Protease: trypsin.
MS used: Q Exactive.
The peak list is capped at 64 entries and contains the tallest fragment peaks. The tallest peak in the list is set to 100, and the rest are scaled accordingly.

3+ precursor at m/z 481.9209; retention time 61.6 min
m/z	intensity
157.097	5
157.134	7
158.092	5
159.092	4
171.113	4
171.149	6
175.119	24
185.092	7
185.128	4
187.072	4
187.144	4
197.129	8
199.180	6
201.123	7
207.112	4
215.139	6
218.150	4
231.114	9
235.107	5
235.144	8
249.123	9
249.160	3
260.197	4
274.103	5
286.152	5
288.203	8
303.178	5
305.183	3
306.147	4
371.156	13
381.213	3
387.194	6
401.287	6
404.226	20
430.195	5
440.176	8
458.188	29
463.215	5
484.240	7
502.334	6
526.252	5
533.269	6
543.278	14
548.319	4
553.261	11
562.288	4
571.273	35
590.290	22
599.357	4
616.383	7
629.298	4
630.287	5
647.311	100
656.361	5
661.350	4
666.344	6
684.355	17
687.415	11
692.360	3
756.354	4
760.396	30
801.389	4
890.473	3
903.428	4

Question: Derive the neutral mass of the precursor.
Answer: 1442.741 Da, found by subtracting 1.00728 from the m/z and multiplying the difference by 3.

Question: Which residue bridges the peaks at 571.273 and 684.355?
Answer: The spacing comes out at 113.082. That corresponds to leucine or isoleucine (L/I), residue mass 113.084.

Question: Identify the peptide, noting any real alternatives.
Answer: SPSGEIILGGETQR (99%)

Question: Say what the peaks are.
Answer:
157.097	a2
158.092	y1-NH3
171.113	int(LG)
175.119	y1
185.092	b2
187.072	int(GE)
274.103	int(SGE)
286.152	y2-NH3
303.178	y2
371.156	int(PSGE)
404.226	y3
430.195	a5
440.176	b5-H2O
458.188	b5
484.240	int(PSGEI)
533.269	y4
543.278	a6
553.261	b6-H2O
571.273	b6
590.290	y5
629.298	y6-H2O
630.287	y6-NH3
647.311	y6
656.361	a7
666.344	b7-H2O
684.355	b7
760.396	y7